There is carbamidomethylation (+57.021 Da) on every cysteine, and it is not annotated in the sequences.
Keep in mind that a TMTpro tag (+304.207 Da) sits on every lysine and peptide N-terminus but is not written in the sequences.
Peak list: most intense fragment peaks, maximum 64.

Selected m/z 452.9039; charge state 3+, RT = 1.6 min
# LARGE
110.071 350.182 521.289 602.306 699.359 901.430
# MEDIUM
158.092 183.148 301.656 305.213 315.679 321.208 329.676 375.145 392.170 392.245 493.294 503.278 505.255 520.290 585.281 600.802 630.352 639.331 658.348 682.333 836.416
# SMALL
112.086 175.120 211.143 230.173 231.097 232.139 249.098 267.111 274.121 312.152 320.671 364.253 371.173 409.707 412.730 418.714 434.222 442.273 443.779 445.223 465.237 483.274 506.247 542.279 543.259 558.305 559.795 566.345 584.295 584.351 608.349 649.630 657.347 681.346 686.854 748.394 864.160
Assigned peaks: 175.120 = y1 +R, 232.139 = y2 +G, 392.170 = y3 +C, 505.255 = y4 +L, 602.306 = y5 +P, 301.656 = y5++, 699.359 = y6 +P, 350.182 = y6++, 836.416 = y7 +H, 418.714 = y7++, 392.245 = b1 +S, 521.289 = b2 +E, 658.348 = b3 +H, 329.676 = b3++, 483.274 = b6++ +PPL, 158.092 = y1-NH3, 375.145 = y3-NH3, 585.281 = y5-NH3, 682.333 = y6-NH3, 503.278 = b2-H2O, 320.671 = b3-H2O++, 364.253 = a1, 493.294 = a2, 630.352 = a3, 183.148 = internal PL-CO, 211.143 = internal PL, 274.121 = internal LC, 371.173 = internal PLC, 110.071 = immonium H, 112.086 = immonium R-NH3, 305.213 = whole tag
Best match: SEHPPLCGR
Est. probability: 0.99
Mods: only the fixed ones
Error: -3.1 ppm
Intensity explained: 79%
Bond coverage: 8 of 8
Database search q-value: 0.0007
Protein's organism: Homo sapiens

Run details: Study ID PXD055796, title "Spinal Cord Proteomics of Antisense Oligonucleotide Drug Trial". The specimen is from Homo sapiens. Recorded for this sample: run type: fraction series; material: spinal cord tissue; extract: high-pH reversed-phase peptide fraction; fraction: 54. The protein sample was treated with trypsin for digestion. The mass spectrometer used was Orbitrap Astral, with HCD as the fragmentation method.